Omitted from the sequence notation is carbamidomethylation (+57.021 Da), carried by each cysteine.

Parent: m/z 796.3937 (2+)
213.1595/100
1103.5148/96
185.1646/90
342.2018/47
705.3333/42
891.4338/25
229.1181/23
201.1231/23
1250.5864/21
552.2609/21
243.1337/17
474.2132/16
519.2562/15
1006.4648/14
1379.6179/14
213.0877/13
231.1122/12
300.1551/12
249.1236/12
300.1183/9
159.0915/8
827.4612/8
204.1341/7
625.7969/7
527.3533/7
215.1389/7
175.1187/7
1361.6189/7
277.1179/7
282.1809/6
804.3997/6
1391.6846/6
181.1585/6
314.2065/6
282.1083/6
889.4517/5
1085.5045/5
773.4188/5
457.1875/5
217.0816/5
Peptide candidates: {"VLEFPDSVWD(-h2o)AFGK": "85%"}
Calculated monoisotopic mass: 1590.7718 Da | Mass error: +0.6 ppm | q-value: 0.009 | From protein: Bacterial extracellular solute-binding protein, family 7 (SPO2573, Q5LQB9) | Position in protein: 299-312 | Order not fixed by the main ion series: V1-L2, D10-F12, G13-K14
Labelled peaks: 159.0915 imm. W; 185.1646 a2; 204.1341 y2; 213.0877 PD internal; 213.1595 b2; 215.1389 LE-CO internal; 243.1337 LE internal; 249.1236 EF-CO internal; 277.1179 EF internal; 282.1083 PDS-H2O internal; 300.1183 PDS internal; 314.2065 a3; 342.2018 b3; 519.2562 y5; 552.2609 y10^2; 625.7969 y11^2; 705.3333 y6; 804.3997 y7; 891.4338 y8; 1006.4648 y9; 1085.5045 y10-H2O; 1103.5148 y10; 1250.5864 y11; 1361.6189 y12-H2O; 1379.6179 y12

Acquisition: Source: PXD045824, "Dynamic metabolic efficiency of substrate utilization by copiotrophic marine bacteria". The study covers Alteromonas macleodii and Ruegeria pomeroyi DSS-3. The sample: strain: DSS-3; material: cells; medium: acetate. The proteins had been digested by trypsin. The instrument was Orbitrap Fusion.